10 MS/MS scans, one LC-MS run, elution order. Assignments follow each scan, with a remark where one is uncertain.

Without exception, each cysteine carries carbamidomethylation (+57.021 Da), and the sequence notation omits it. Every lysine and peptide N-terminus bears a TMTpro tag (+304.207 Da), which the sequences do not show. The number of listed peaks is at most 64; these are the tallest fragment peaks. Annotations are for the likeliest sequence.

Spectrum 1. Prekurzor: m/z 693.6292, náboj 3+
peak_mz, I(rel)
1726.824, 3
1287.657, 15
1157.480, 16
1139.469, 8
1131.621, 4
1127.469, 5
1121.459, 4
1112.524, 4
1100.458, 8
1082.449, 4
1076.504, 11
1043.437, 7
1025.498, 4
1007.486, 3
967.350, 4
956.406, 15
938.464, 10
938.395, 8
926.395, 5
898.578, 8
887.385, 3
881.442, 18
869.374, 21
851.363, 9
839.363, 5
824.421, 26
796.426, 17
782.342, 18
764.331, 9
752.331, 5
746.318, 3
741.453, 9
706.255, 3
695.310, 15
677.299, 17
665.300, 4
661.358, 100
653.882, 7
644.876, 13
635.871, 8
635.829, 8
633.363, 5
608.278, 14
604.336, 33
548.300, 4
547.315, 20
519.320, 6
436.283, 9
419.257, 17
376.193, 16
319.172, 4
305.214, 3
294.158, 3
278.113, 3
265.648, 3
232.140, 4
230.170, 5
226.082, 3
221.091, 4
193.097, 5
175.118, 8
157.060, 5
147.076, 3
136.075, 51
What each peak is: y1 +R at 175.118 | y2 +G at 232.140 | y3 +S at 319.172 | y4 +G at 376.193 | y6 +S(ph)Y at 706.255 | y9 +SSS at 967.350 | b1 +N at 419.257 | b2 +Q at 547.315 | b3 +G at 604.336 | b4 +G at 661.358 | b5 +Y at 824.421 | b6 +G at 881.442 | b7 +G at 938.464 | b8 +S at 1025.498 | b9 +S at 1112.524 | y6-H3PO4 at 608.278 | y7-H3PO4 at 695.310 | y8-H3PO4 at 782.342 | y9-H3PO4 at 869.374 | y10-H3PO4 at 956.406 | y11-H3PO4 at 1043.437 | y12-H3PO4 at 1100.458 | y13-H3PO4 at 1157.480 | b8-H2O at 1007.486 | a2 at 519.320 | a4 at 633.363 | a5 at 796.426 | int GY-CO at 193.097 | int GY at 221.091 | int GGY at 278.113 | imm. Y at 136.075 | whole tag at 305.214
Proposed peptide: NQGGYGGSSSSSS(ph)YGSGR
Probability: 0.98
Runners-up: none
Modified residues: phosphorylation on S13 | Monoisotopic mass: 2077.8663 Da | Bond coverage: 14 of 17 | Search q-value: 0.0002

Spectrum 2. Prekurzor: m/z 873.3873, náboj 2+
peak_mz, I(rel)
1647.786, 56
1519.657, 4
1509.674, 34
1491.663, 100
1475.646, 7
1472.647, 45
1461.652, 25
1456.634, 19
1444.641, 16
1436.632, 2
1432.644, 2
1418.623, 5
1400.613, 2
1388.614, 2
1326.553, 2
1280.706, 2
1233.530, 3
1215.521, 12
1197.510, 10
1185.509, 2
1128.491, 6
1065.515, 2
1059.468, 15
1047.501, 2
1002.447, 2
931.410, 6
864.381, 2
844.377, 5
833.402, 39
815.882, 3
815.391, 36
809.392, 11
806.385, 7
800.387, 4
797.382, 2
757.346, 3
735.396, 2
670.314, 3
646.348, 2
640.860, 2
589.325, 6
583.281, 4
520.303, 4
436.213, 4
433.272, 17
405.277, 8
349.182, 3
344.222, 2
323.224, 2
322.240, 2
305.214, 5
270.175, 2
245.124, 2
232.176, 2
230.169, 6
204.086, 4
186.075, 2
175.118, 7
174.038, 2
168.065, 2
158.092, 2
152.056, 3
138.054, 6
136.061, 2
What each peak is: y1 +R at 175.118 | y3 +SS at 349.182 | y4 +S at 436.213 | y5 +F at 583.281 | y6 +S at 670.314 | y7 +S at 757.346 | y8 +S at 844.377 | y9 +S at 931.410 | y10 +A at 1002.447 | y11 +G at 1059.468 | b1 +Q at 433.272 | b2 +S at 520.303 | y1-NH3 at 158.092 | y2-NH3 at 245.124 | y12-H3PO4 at 1128.491 | y13-H3PO4 at 1215.521 | b3-H3PO4 at 589.325 | b4-H3PO4 at 646.348 | b9-H3PO4 at 1065.515 | a1 at 405.277 | precursor-H2O++ at 864.381 | whole tag at 305.214
Proposed peptide: QSS(ph)GASSSSFSSSR
Probability: 0.99
Runners-up: none
Modified residues: phosphorylation on S3 | Monoisotopic mass: 1744.7590 Da | Bond coverage: 12 of 13 | Organism: Mus musculus

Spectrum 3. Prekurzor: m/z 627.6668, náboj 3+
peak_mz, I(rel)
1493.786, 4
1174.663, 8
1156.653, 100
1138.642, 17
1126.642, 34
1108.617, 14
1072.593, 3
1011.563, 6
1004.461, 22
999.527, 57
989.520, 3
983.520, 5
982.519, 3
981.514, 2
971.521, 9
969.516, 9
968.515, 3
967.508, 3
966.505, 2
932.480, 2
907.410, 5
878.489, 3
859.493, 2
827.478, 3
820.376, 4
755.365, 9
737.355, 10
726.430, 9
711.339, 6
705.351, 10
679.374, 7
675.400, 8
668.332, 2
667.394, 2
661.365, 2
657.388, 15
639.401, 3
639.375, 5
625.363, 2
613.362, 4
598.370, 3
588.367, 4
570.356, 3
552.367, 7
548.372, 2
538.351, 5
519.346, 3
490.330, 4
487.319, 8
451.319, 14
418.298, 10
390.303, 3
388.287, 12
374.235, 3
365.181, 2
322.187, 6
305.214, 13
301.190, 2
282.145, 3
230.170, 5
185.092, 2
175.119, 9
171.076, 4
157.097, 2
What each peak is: y1 +K at 451.319 | y2 +T at 552.367 | y3 +S at 639.401 | y4 +S at 726.430 | y5 +T at 827.478 | y7 +PS at 1011.563 | y8 +P at 1108.617 | b2-H3PO4 at 487.319 | b3-H3PO4 at 588.367 | b3-H2O at 668.332 | b4-H3PO4 at 675.400 | b4-H2O at 755.365 | whole tag at 305.214
Proposed peptide: S(ph)ITSPPSTSSTK
Probability: 0.95
Runners-up: none
Modified residues: phosphorylation on S1 | Monoisotopic mass: 1879.9789 Da | Bond coverage: 7 of 11 | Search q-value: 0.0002 | Organism: Mus musculus

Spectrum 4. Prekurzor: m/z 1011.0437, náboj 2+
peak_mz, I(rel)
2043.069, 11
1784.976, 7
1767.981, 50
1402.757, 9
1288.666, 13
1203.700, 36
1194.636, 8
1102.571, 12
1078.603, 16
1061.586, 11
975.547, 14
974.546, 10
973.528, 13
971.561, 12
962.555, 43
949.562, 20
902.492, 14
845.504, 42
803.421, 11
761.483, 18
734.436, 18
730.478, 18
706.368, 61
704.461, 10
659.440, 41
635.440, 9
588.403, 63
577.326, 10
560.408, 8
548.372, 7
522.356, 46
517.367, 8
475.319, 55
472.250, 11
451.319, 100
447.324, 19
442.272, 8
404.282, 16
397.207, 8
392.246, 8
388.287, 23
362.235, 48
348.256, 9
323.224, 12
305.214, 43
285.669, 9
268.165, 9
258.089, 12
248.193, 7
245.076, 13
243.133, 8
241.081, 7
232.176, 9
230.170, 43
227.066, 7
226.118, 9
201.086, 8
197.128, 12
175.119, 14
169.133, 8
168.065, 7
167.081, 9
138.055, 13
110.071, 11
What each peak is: y1 +K at 451.319 | y2 +A at 522.356 | y3 +I at 635.440 | b1 +G at 362.235 | b2 +I at 475.319 | b3 +L at 588.403 | b4 +A at 659.440 | b5 +A at 730.478 | b6 +D at 845.504 | b7 +E at 974.546 | b8 +S at 1061.586 | y4-H3PO4 at 704.461 | y5-H3PO4 at 761.483 | y7-H3PO4 at 949.562 | y8-H3PO4 at 1078.603 | b11-H3PO4 at 1288.666 | a2 at 447.324 | a3 at 560.408 | int DE-H2O at 227.066 | int DE at 245.076 | whole tag at 305.214
Proposed peptide: GILAADESTGS(ph)IAK
Probability: 0.95
Runners-up: none
Modified residues: phosphorylation on S11 | Monoisotopic mass: 2020.0739 Da | Bond coverage: 11 of 13

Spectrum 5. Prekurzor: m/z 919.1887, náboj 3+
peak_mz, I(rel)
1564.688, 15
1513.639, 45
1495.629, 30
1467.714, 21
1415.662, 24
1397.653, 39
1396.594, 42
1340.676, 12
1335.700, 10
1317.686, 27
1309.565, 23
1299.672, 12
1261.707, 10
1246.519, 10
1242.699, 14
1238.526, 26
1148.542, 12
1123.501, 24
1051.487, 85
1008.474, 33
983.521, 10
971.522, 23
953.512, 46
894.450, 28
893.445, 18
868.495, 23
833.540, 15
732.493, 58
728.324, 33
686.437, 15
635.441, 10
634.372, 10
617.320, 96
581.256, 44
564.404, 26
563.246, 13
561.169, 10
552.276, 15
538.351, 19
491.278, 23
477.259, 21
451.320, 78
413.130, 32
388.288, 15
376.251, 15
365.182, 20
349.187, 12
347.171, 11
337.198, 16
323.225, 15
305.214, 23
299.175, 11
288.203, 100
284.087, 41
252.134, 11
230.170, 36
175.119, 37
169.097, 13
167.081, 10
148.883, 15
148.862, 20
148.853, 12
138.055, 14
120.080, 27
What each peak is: y1 +K at 451.320 | y2 +L at 564.404 | y3 +A at 635.441 | y4 +P at 732.493 | y5 +T at 833.540 | b3-H2O at 686.437 | b9-H2O at 1340.676 | imm. F at 120.080 | whole tag at 305.214
Proposed peptide: RRSPAAFTS(ph)PPIGTVTPALK
Probability: 0.55
Runners-up: RRSPAAFTSPPIGT(ph)VTPALK (confidence 0.20)

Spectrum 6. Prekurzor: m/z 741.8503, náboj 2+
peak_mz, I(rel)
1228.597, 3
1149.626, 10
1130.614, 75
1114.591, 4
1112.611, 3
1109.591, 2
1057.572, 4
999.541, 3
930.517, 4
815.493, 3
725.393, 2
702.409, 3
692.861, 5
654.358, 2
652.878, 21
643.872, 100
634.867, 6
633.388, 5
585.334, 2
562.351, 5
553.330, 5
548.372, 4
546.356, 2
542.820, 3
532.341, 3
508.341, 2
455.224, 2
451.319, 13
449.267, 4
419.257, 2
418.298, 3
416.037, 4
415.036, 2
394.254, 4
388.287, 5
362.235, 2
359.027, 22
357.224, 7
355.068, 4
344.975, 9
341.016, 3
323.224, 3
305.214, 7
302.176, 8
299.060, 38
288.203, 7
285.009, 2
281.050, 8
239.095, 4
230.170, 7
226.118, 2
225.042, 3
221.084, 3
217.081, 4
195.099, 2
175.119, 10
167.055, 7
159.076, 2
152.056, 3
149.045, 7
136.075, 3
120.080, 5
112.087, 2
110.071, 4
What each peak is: y1 +R at 175.119 | y2 +L at 288.203 | b1 +G at 362.235 | b2 +S at 449.267 | b3 +L at 562.351 | b4 +A at 633.388 | y3-H3PO4 at 357.224 | y5-H3PO4 at 585.334 | b5-H3PO4 at 702.409 | b6-H3PO4 at 815.493 | b7-H3PO4 at 930.517 | precursor-H3PO4++ at 692.861 | imm. R-NH3 at 112.087 | whole tag at 305.214
Proposed peptide: GSLAS(ph)LDS(ph)LR
Probability: 0.90
Runners-up: none
Modified residues: phosphorylation on S5 and phosphorylation on S8 | Monoisotopic mass: 1481.6853 Da | Bond coverage: 6 of 9 | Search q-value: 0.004

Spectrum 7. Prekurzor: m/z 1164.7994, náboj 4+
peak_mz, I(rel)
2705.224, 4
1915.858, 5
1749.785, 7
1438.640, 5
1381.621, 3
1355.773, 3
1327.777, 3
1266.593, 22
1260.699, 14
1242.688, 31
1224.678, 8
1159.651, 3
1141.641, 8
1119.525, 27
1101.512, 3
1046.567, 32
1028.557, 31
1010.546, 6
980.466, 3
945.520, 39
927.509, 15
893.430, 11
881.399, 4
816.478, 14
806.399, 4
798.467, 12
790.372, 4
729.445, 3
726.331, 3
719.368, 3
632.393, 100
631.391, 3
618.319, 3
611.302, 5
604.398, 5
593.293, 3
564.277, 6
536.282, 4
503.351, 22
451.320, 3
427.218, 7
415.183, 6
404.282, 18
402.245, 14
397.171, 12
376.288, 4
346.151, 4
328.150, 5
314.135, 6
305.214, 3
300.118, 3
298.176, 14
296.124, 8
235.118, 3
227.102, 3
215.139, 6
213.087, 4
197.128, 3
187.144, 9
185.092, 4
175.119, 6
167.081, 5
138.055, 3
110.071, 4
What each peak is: y1 +R at 175.119 | y3 +VQ at 402.245 | y5 +TD at 618.319 | y6 +T at 719.368 | y7 +S at 806.399 | y8 +S at 893.430 | y10 +PE at 1119.525 | y11 +F at 1266.593 | y12 +D at 1381.621 | b1 +V at 404.282 | b2 +V at 503.351 | b3 +E at 632.393 | b4 +P at 729.445 | b5 +S at 816.478 | b6 +E at 945.520 | b7 +T at 1046.567 | b8 +L at 1159.651 | b9 +T at 1260.699 | y10-H2O at 1101.512 | y16-CH4SO at 1749.785 | b5-H2O at 798.467 | b6-H2O at 927.509 | b7-H2O at 1028.557 | b8-H2O at 1141.641 | b9-H2O at 1242.688 | b10-H2O at 1355.773 | a1 at 376.288 | a3 at 604.398 | int PS-H2O at 167.081 | int PS at 185.092 | int TL-CO at 187.144 | int TL-H2O at 197.128 | int TL at 215.139 | int EP at 227.102 | int HP at 235.118 | int EPS-H2O at 296.124 | int EPS at 314.135 | int ETP at 328.150 | int PSET at 415.183 | int PTEV at 427.218 | int PTEVH at 564.277 | imm. H at 110.071 | whole tag at 305.214
Proposed peptide: VVEPSETLTIVSETPTEVHPEPS(ph)PSTM(ox)DFPESSTTDVQR
Probability: 0.40
Runners-up: VVEPSETLTIVSET(ph)PTEVHPEPSPSTM(ox)DFPESSTTDVQR (confidence 0.15); VVEPSETLTIVSETPTEVHPEPSPS(ph)TM(ox)DFPESSTTDVQR (confidence 0.10); VVEPSETLTIVS(ph)ETPTEVHPEPSPSTM(ox)DFPESSTTDVQR (confidence 0.10)

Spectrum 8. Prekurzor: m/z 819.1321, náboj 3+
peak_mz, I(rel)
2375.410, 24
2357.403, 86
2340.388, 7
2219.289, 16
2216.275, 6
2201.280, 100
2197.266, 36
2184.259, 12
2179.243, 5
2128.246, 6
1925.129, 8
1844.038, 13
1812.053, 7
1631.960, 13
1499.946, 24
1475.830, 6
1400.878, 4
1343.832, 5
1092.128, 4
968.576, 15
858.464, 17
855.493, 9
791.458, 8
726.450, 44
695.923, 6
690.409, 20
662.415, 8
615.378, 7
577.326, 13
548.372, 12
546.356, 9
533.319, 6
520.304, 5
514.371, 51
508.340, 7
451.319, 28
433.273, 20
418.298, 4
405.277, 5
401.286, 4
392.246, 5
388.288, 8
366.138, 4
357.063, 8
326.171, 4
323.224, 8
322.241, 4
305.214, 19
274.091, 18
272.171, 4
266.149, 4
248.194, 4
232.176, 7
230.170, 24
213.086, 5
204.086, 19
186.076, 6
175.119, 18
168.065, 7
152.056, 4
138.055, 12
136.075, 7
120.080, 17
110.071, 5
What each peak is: y1 +R at 175.119 | y3 +LL at 401.286 | y4 +I at 514.371 | y6 +PD at 726.450 | y7 +E at 855.493 | y8 +L at 968.576 | y9 +K at 1400.878 | y10 +V at 1499.946 | b1 +Q at 433.273 | b2 +I at 546.356 | y13-H3PO4 at 1812.053 | y14-H3PO4 at 1925.129 | b3-H3PO4 at 615.378 | b5-H3PO4 at 858.464 | b9-H3PO4 at 1631.960 | b11-H3PO4 at 1844.038 | a1 at 405.277 | int PDI at 326.171 | whole tag at 305.214
Proposed peptide: QIS(ph)QDVKLEPDILLR
Probability: 0.99
Runners-up: none
Modified residues: phosphorylation on S3 | Monoisotopic mass: 2454.3744 Da | Bond coverage: 10 of 14 | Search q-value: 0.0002 | Organism: Mus musculus

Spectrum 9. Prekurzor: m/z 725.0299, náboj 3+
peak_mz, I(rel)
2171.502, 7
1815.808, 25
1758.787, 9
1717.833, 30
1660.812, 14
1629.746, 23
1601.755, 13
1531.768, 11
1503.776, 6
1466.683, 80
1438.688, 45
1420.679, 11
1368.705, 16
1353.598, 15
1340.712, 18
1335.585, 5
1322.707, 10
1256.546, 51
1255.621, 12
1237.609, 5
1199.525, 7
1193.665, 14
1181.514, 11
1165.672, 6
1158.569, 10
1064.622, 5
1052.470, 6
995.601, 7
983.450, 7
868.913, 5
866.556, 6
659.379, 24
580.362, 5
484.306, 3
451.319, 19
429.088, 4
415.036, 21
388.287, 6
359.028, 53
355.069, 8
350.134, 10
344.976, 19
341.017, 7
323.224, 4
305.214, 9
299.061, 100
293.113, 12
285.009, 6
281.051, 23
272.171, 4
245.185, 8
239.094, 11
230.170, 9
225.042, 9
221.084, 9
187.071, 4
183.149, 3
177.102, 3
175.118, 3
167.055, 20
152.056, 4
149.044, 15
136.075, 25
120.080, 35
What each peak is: y2 +IL at 245.185 | b5 at 983.450 | b7 +SE at 1199.525 | b8 +G at 1256.546 | b9 +P at 1353.598 | b10 +I at 1466.683 | b11 +Y at 1629.746 | b12 +E at 1758.787 | b13 +G at 1815.808 | b3-H3PO4 at 659.379 | b6-H2O at 1052.470 | b7-H2O at 1181.514 | b8-H3PO4 at 1158.569 | b9-H3PO4 at 1255.621 | b9-H2O at 1335.585 | b10-H3PO4 at 1368.705 | b11-H3PO4 at 1531.768 | b12-H3PO4 at 1660.812 | b13-H3PO4 at 1717.833 | a10 at 1438.688 | a11 at 1601.755 | int YEG at 350.134 | imm. Y at 136.075 | whole tag at 305.214
Proposed peptide: RES(ph)PESEGPIYEGLIL
Probability: 0.99
Runners-up: none
Modified residues: phosphorylation on S3 | Monoisotopic mass: 2172.0676 Da | Bond coverage: 9 of 15 | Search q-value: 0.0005 | Organism: Mus musculus

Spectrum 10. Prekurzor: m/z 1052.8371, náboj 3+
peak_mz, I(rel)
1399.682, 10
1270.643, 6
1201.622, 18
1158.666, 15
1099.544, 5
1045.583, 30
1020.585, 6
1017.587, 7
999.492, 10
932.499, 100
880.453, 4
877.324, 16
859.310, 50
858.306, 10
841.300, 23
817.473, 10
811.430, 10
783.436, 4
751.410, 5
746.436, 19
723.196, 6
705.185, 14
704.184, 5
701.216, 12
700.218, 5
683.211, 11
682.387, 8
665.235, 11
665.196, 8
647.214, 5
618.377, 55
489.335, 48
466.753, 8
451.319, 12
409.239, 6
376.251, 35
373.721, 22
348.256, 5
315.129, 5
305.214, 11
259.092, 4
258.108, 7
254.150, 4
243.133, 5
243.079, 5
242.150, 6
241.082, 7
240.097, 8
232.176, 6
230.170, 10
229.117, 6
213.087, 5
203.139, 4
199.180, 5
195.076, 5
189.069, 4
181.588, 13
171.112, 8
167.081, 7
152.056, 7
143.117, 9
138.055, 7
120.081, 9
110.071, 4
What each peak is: y2 +LA at 203.139 | y11 at 1201.622 | b1 +A at 376.251 | b2 +I at 489.335 | b3 +E at 618.377 | b4 +Q at 746.436 | b5 +A at 817.473 | b6 +D at 932.499 | b7 +L at 1045.583 | b8 +L at 1158.666 | y3-H2O at 242.150 | y12-H3PO4 at 1270.643 | y13-H3PO4 at 1399.682 | b17-H3PO4++ at 1099.544 | a1 at 348.256 | a7 at 1017.587 | int GL-CO at 143.117 | int GL at 171.112 | int MG at 189.069 | int DL at 229.117 | int EQ-H2O at 240.097 | int EE-H2O at 241.082 | int IE at 243.133 | int EQ at 258.108 | int EE at 259.092 | int QAD at 315.129 | int PRSVLE at 682.387 | whole tag at 305.214
Proposed peptide: AIEQADLLQEEDES(ph)PRSVLEEMGLA
Probability: 0.98
Runners-up: none
Modified residues: phosphorylation on S14 | Monoisotopic mass: 3155.4906 Da | Bond coverage: 10 of 24 | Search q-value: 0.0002 | Organism: Mus musculus

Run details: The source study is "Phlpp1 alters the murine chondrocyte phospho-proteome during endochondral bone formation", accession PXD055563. Organism: Mus musculus. Enzymatic digestion was performed using trypsin. The spectra were recorded on Orbitrap Fusion Lumos.